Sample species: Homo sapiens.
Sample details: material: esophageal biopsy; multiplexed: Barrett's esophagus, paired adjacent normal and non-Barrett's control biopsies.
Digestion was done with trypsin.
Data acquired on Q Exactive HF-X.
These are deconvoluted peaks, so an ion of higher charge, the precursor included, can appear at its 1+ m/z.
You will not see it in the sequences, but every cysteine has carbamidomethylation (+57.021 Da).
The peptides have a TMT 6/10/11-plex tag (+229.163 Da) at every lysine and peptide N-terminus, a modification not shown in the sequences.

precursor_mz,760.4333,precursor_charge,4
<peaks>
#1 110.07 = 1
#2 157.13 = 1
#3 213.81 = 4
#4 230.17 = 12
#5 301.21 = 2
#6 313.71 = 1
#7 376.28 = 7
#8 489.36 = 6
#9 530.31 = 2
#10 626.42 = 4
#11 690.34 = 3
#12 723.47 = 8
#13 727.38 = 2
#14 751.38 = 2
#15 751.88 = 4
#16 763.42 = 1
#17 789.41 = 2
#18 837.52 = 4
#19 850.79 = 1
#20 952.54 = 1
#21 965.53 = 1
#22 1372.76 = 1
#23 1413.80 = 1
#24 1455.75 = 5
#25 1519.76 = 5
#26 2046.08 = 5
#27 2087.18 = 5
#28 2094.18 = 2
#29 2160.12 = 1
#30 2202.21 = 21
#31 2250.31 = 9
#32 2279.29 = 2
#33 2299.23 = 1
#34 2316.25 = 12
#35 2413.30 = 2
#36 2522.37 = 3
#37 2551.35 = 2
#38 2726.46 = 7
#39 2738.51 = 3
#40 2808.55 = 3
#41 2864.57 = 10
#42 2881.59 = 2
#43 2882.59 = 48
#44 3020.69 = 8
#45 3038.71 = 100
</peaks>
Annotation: 376.28 y_1; 489.36 y_2; 626.42 y_3; 313.71 y_3²⁺; 723.47 y_4; 837.52 y_5; 952.54 y_6; 2250.31 y_13; 2738.51 y_17; 301.21 b_1; 530.31 b_3; 690.34 b_4; 789.41 b_5; 1372.76 b_8; 2087.18 b_12; 2202.21 b_13; 2316.25 b_14; 2413.30 b_15; 850.79 b_16³⁺; 2299.23 b_14-NH3; 3038.71 parent; 110.07 imm H; 230.17 intact tag
Best hit: ATQCVPKEEIKDDNPHLK (confident)
Molecular formula: C122[13C]16H228N30[15N]4O39S
Precursor error: -0.0 ppm
Matched intensity: 64%
Cleavages seen: 11 of 17
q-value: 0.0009
Neutral mass: 3037.704 Da
Residues the ladder does not order: T2-Q3, P6-E8, E9-D12